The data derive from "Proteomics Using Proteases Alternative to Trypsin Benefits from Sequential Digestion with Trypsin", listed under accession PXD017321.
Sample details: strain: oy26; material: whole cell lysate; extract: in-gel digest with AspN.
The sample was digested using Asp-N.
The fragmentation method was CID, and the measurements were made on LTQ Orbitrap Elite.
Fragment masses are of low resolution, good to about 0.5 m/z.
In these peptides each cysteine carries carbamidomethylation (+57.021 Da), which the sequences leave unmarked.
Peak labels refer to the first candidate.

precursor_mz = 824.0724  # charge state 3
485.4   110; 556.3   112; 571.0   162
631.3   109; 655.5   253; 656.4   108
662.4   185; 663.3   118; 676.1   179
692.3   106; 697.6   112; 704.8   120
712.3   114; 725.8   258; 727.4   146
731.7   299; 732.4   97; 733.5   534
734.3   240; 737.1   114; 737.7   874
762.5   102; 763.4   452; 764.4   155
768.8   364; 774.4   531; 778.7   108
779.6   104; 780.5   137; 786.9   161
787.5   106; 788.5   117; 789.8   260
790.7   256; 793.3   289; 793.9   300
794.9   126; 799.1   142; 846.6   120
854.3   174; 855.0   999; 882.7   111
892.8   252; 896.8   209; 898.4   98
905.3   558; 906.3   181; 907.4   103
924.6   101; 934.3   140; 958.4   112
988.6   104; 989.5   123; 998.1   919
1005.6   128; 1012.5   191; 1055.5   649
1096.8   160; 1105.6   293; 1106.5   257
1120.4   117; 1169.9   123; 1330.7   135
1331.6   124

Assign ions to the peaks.
737.7: b(22)+++
1055.5: b(21)++
905.3: b(18)++
733.5: b(15)++
763.4: y(8)
1105.6: b(22)++
655.5: b(7)
1012.5: b(11)
662.4: y(7)
676.1: b(14)++
571.0: b(12)++
786.9: y(16)++
1096.8: b(22)-H2O++
764.4: y(8) isotope
1330.7: y(13)
1005.6: y(10)
1331.6: y(13) isotope
1120.4: y(11)
556.3: b(6)
958.4: y(19)++
485.4: b(5)
656.4: b(7) isotope
988.6: b(20)-H2O++ or y(10)-NH3
898.4: b(9)

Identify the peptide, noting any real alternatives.
1) DAVKAAVNEGGKPLDLETGQDTQGG: 99%

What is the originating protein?
Brefeldin A resistance protein (bfr1, P41820), residues 831 to 855.

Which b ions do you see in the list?
b5, b6, b7, b9, b11, b12, b14, b15, b18, b21 and b22.